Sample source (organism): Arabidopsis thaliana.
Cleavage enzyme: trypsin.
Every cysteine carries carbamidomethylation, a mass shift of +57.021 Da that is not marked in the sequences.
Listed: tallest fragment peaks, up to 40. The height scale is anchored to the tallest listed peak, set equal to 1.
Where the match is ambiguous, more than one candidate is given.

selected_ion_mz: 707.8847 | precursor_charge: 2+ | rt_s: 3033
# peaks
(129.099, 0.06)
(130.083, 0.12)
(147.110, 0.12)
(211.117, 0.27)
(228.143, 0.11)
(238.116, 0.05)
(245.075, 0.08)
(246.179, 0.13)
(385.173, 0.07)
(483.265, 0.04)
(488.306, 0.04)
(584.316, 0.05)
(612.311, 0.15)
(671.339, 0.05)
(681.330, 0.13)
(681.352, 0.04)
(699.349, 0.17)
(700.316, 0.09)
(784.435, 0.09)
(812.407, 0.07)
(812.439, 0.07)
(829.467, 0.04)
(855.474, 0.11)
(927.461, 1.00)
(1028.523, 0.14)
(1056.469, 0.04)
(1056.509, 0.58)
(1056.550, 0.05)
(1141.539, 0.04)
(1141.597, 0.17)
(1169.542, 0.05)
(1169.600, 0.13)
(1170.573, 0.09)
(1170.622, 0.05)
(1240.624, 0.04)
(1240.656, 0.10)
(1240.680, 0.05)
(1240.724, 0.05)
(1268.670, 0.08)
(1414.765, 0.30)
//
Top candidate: ARPSAESLDELVK
Estimated probability: 0.99
PTMs: none; Chemical formula: C60H103N17O22; Intensity explained: 76%; Backbone bonds with an ion: 9 of 12; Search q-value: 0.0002; Observed mass: 1413.755 Da; Stretches of unproven order: A1-R2, P3-A5
Interpreted peaks:
- y1, 147.110
- b2-NH3, 211.117
- b2, 228.143
- y2, 246.179
- int. PSAE, 385.173
- b5, 483.265
- y4, 488.306
- a6, 584.316
- b6, 612.311
- b7-H2O, 681.330
- b7, 699.349
- a8, 784.435
- b8, 812.439
- b9, 927.461
- b10, 1056.509
- a11, 1141.597
- b11, 1169.600
- y11-NH3, 1170.573
- a12, 1240.656
- b12, 1268.670
- parent, 1414.765